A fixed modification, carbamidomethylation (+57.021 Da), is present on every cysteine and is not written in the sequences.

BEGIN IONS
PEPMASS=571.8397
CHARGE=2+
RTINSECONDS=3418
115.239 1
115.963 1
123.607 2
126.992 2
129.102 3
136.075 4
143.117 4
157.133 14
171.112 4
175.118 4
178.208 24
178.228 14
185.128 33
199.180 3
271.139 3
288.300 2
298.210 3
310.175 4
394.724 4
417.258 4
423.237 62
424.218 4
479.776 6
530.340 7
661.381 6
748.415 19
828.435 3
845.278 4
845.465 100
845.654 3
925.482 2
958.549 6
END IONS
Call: ALLPSMIK(gg)R
Conf.: high, 99%
PTMs: a diglycine remnant of ubiquitin on K8 | Theoretical neutral mass: 1141.6641 Da | Precursor mass error: +0.6 ppm | Share of listed intensity explained: 75% | Cleavages seen: 7 of 8 | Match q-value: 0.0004 | Measured neutral mass: 1141.665 Da
Marked peaks: a2 (157.13) | y1 (175.12) | b2 (185.13) | b3 (298.21) | y2 (417.26) | y6^2 (423.24) | y7^2 (479.78) | y3 (530.34) | y4 (661.38) | y5 (748.42) | y6-NH3 (828.44) | y6 (845.47) | y7 (958.55)

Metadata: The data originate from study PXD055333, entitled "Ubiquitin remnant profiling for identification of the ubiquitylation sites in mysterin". Sample species: Homo sapiens. Recorded for this sample: strain: HEK293T; material: cells; extract: K-ε-GG ubiquitin remnant peptide enrichment. Cleaved with trypsin. Mass spectrometer: Orbitrap Fusion Lumos. Fragmentation method: HCD.